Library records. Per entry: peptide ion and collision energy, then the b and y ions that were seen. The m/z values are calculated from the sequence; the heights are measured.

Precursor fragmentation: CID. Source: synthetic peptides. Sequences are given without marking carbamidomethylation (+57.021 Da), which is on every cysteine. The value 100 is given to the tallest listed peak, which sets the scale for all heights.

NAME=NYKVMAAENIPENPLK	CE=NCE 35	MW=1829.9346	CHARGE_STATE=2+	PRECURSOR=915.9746
m/z (Th);norm. int.;Ion
357.250;9.00;y3
406.208;11.00;b3
454.221;3.00;b8++
471.293;8.00;y4
505.277;18.01;b4
511.242;1.00;b9++
527.282;2.00;y9++
562.801;2.00;y10++
567.784;2.00;b10++
598.320;1.00;y11++
600.335;4.00;y5
616.311;1.00;b11++
636.317;14.00;b5
663.840;2.00;y12++
697.388;100.00;y6
707.354;17.00;b6
713.374;1.00;y13++
737.853;2.00;b13++
777.421;1.00;y14++
778.392;16.00;b7
786.380;4.00;b14++
810.472;15.00;y7
842.922;6.00;b15++
858.953;18.01;y15++
907.434;12.00;b8
924.515;10.00;y8
1021.477;6.00;b9
1053.557;21.00;y9
1124.595;28.00;y10
1134.561;68.99;b10
1195.632;32.01;y11
1231.614;1.00;b11
1326.672;40.99;y12
1360.657;4.00;b12
1425.741;37.99;y13
1474.699;10.00;b13
1684.836;3.00;b15
END

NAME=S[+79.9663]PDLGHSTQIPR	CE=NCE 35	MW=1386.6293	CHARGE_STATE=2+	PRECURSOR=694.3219
m/z (Th);norm. int.;Ion
265.058;3.00;b2
272.172;11.00;y2
380.085;2.00;b3
385.256;3.00;y3
419.730;2.00;y7++
448.241;2.00;y8++
493.169;5.00;b4
504.783;32.01;y9++
513.314;2.00;y4
562.296;50.00;y10++
607.266;1.00;b11++
610.823;100.00;y11++
614.362;5.00;y5
687.250;2.00;b6
701.394;8.00;y6
838.453;5.00;y7
895.474;15.00;y8
1003.388;2.00;b9
1008.559;9.00;y9
1116.472;6.00;b10
END

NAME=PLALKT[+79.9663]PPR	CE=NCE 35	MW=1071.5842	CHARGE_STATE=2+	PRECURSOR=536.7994
m/z (Th);norm. int.;Ion
369.224;2.00;y3
396.212;6.00;y6++
488.273;100.00;y8++
791.418;5.00;y6
END

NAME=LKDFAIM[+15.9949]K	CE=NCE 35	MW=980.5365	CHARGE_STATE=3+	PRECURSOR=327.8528
m/z (Th);norm. int.;Ion
147.113;2.82;y1
204.120;15.49;y3++
239.638;7.04;y4++
242.186;1.41;b2
288.163;35.21;b5++
294.148;30.98;y2
313.173;4.23;y5++
344.705;7.04;b6++
357.213;1.41;b3
370.686;4.23;y6++
407.232;100.00;y3
418.223;1.41;b7++
434.733;33.81;y7++
478.269;8.45;y4
504.282;4.23;b4
575.319;15.49;b5
END

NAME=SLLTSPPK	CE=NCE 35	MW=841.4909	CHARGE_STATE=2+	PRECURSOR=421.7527
m/z (Th);norm. int.;Ion
201.123;43.99;b2
244.166;2.00;y2
314.207;13.00;b3
321.695;6.00;y6++
341.218;12.00;y3
378.237;12.00;y7++
415.255;15.00;b4
428.250;8.00;y4
502.287;2.00;b5
529.298;34.01;y5
599.340;2.00;b6
642.382;100.00;y6
696.393;2.00;b7
END

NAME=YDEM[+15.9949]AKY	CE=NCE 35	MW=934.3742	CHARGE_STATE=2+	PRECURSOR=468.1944
m/z (Th);norm. int.;Ion
182.081;61.91;y1
279.098;57.13;b2
310.176;14.28;y2
329.149;4.76;y5++
377.657;9.52;b6++
381.213;14.28;y3
386.663;9.52;y6++
408.140;9.52;b3
528.249;19.04;y4
555.176;19.04;b4
626.213;38.09;b5
657.291;100.00;y5
754.308;76.17;b6
772.318;42.85;y6
END

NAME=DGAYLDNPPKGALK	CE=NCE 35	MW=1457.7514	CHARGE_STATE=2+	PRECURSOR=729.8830
m/z (Th);norm. int.;Ion
244.093;14.00;b3
260.197;3.00;y2
331.234;2.00;y3
355.732;1.00;y7++
388.255;10.00;y4
407.156;15.00;b4
412.753;2.00;y8++
470.267;3.00;y9++
516.350;4.00;y5
520.240;12.00;b5
526.809;13.00;y10++
536.259;2.00;b10++
564.770;11.00;b11++
600.288;7.00;b12++
608.340;35.01;y11++
613.403;16.00;y6
635.267;24.00;b6
643.859;16.00;y12++
656.830;6.00;b13++
672.370;50.00;y13++
710.456;100.00;y7
749.310;6.00;b7
824.499;85.99;y8
846.363;5.00;b8
939.526;56.01;y9
943.416;3.00;b9
1052.610;32.01;y10
1071.510;3.00;b10
1128.532;2.00;b11
1199.569;12.00;b12
1215.673;7.00;y11
1312.653;16.00;b13
END

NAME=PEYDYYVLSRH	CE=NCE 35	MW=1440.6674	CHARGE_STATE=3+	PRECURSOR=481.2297
m/z (Th);norm. int.;Ion
156.077;6.00;y1
200.109;2.00;y3++
227.103;8.00;b2
256.651;17.00;y4++
306.185;12.00;y5++
312.178;5.00;y2
387.716;7.00;y6++
390.166;5.00;b3
399.210;58.01;y3
469.248;30.00;y7++
505.193;11.00;b4
512.294;100.00;y4
526.762;11.00;y8++
608.293;56.01;y9++
611.362;68.99;y5
643.806;24.00;b10++
668.256;37.01;b5
672.815;16.00;y10++
774.426;3.00;y6
831.320;47.00;b6
930.388;17.00;b7
END

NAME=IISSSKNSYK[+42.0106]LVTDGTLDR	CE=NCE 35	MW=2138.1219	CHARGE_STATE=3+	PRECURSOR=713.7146
m/z (Th);norm. int.;Ion
227.175;3.00;b2
290.146;2.00;y2
389.190;1.00;y7++
403.230;2.00;y3
504.278;3.00;y4
561.299;12.00;y5
575.809;10.00;b10++
616.366;1.00;b6
632.351;29.00;b11++
676.326;14.00;y6
681.885;39.99;b12++
732.409;8.00;b13++
777.374;45.00;y7
789.922;12.00;b14++
817.441;1.00;b8
818.433;3.00;b15++
826.436;3.00;y14++
868.957;3.00;b16++
869.952;4.00;y15++
876.442;7.00;y8
913.468;8.00;y16++
925.499;4.00;b17++
956.984;100.00;y17++
983.012;2.00;b18++
989.526;1.00;y9
1013.526;4.00;y18++
1150.610;1.00;b10
1263.694;2.00;b11
1362.763;1.00;b12
END

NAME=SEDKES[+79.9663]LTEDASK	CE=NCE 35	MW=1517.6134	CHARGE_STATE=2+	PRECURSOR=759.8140
m/z (Th);norm. int.;Ion
234.145;12.00;y2
305.182;35.01;y3
332.109;14.00;b3
378.626;2.00;b6++
382.195;2.00;y7++
420.209;62.01;y4
460.204;27.00;b4
465.694;3.00;y8++
485.692;1.00;b8++
530.216;2.00;y9++
549.251;22.00;y5
550.213;5.00;b9++
589.246;38.99;b5
594.263;36.01;y10++
643.245;11.00;b11++
650.299;100.00;y6
651.777;96.00;y11++
686.761;17.00;b12++
716.298;18.99;y12++
763.383;2.00;y7
869.329;20.00;b7
930.382;38.99;y8
970.377;5.00;b8
1059.424;24.00;y9
1099.419;16.00;b9
1187.519;21.00;y10
1214.446;38.99;b10
1285.483;11.00;b11
1302.546;6.00;y11
1372.515;14.00;b12
END

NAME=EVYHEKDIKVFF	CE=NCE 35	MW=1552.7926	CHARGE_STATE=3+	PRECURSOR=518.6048
m/z (Th);norm. int.;Ion
166.086;5.00;y1
313.155;2.00;y2
384.718;2.00;y6++
448.766;3.00;y7++
507.748;2.00;b8++
513.287;100.00;y8++
540.318;2.00;y4
581.816;2.00;y9++
621.330;1.00;b10++
653.402;2.00;y5
663.348;8.00;y10++
694.864;5.00;b11++
768.429;3.00;y6
END